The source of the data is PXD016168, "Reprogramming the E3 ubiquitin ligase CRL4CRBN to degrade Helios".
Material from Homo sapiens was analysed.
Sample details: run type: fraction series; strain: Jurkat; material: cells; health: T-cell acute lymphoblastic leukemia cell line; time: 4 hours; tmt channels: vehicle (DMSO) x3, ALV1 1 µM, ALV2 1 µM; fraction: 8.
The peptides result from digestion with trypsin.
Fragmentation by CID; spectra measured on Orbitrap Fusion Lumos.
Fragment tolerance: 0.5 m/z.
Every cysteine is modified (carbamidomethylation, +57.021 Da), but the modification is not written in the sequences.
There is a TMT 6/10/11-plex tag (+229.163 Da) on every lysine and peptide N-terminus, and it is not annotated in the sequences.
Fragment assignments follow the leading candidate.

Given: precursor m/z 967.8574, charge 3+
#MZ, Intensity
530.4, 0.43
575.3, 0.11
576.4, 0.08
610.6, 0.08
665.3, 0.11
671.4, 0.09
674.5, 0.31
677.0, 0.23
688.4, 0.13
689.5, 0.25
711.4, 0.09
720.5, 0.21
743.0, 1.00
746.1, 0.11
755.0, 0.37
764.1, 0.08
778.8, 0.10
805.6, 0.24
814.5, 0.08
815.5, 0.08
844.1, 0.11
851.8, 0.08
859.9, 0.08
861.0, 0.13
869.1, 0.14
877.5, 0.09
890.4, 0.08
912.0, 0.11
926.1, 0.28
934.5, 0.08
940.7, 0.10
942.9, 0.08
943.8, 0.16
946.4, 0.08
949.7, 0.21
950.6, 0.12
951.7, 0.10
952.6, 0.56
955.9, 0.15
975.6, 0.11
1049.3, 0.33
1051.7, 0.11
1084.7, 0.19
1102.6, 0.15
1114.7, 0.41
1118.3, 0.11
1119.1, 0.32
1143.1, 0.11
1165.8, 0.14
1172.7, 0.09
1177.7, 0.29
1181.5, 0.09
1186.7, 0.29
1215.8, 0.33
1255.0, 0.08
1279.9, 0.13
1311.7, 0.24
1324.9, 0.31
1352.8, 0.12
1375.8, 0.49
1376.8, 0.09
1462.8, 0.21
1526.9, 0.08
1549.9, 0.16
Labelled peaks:
530.4,y3
674.5,y5
805.6,y6
952.6,y7
1051.7,y8
1165.8,y9
1375.8,y11
1462.8,y12
1549.9,y13
844.1,y14^2+
1279.9,y23^2+
1102.6,b9
1215.8,b10
1352.8,b11
677.0,b11^2+
720.5,b12^2+
1526.9,b13
764.1,b13^2+
869.1,b15^2+
926.1,b16^2+
1049.3,b18^2+
1114.7,b19^2+
1143.1,b20^2+
1186.7,b21^2+
1172.7,y21-H2O^2+
1084.7,b9-H2O
859.9,b15-H2O^2+
1177.7,b21-H2O^2+
711.4,b5-NH3 or b12-H2O^2+
975.6,b17^2+ or a8
1376.8,y11 isotope
Suggested sequence: NPVTSSTSVLHSSPLNVFMGSPGK
Est. probability: 99%
Could also be: none found
Precursor error: +1.1 ppm | Share of listed intensity explained: 55% | Cleavages seen: 13 of 23 | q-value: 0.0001 | From protein: Protein NEDD1 (NEDD1, Q8NHV4) | Organism: Homo sapiens | Order not fixed by the main ion series: P2-V9, P14-L15, P22-K24